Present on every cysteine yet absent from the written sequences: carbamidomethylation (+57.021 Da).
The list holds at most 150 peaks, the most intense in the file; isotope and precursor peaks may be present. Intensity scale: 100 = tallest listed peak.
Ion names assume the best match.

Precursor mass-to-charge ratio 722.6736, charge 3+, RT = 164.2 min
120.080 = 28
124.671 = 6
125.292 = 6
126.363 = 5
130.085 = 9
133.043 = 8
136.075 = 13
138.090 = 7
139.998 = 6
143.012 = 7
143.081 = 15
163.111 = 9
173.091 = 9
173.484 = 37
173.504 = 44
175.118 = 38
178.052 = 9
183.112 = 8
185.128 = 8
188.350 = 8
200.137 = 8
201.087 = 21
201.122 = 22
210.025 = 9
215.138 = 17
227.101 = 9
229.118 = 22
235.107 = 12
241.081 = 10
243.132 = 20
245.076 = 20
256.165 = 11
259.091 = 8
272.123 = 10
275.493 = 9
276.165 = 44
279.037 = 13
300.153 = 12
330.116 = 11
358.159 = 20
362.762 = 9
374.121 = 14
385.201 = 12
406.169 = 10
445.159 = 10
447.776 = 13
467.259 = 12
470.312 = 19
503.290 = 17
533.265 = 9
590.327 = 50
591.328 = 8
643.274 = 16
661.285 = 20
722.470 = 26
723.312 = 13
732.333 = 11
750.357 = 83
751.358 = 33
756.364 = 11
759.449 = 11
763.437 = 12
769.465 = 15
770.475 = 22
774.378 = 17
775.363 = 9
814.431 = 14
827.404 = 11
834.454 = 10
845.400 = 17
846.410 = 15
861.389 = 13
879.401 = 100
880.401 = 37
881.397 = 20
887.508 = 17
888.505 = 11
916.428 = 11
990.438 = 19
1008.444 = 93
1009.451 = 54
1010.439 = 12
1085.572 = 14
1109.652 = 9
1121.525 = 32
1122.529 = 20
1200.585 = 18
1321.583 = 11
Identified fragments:
  879.401 y_7
  1008.444 y_8
  750.357 y_6
  1009.451 y_8 isotope
  590.327 y_5
  276.165 y_2
  175.118 y_1
  880.401 y_7 isotope
  751.358 y_6 isotope
  1121.525 y_9
  201.122 a_2
  229.118 b_2
  201.087 internal-AE
  661.285 b_6
  1122.529 y_9 isotope
  245.076 internal-DE
  358.159 b_3
  243.132 internal-EL
  990.438 y_8-H2O
  215.138 internal-IT
  503.290 y_4
  774.378 b_7
  845.400 b_8
  643.274 b_6-H2O
  143.081 internal-AA
  846.410 b_8 isotope
  861.389 y_7-H2O
  916.428 b_9
  1321.583 y_11
  756.364 b_7-H2O
  256.165 internal-ALA
  732.333 y_6-H2O
  827.404 b_8-H2O
  272.123 internal-AAE
  241.081 internal-EE-H2O
  173.091 internal-TA
  591.328 y_5 isotope
  133.043 imm(C(cam))
  185.128 internal-AL
  259.091 internal-EE
Putative peptide: LDEMTALAAELEECSNITR 0.99
Modifications: only the fixed ones | Elemental formula: C88H148N24O35S2 | Precursor mass error: +0.4 ppm | Cleavages seen: 14 of 18 | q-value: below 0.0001 | Protein: Interferon-induced very large GTPase 1 (Gvin1, Q80SU7) | Neutral mass: 2164.999 Da | Order not fixed by the main ion series: L1-D2, M4-A6, N16-I17

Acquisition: Sample source (organism): Mus musculus. Proteins were proteolysed with trypsin. MS instrument: Orbitrap Fusion Lumos | fragmentation: HCD.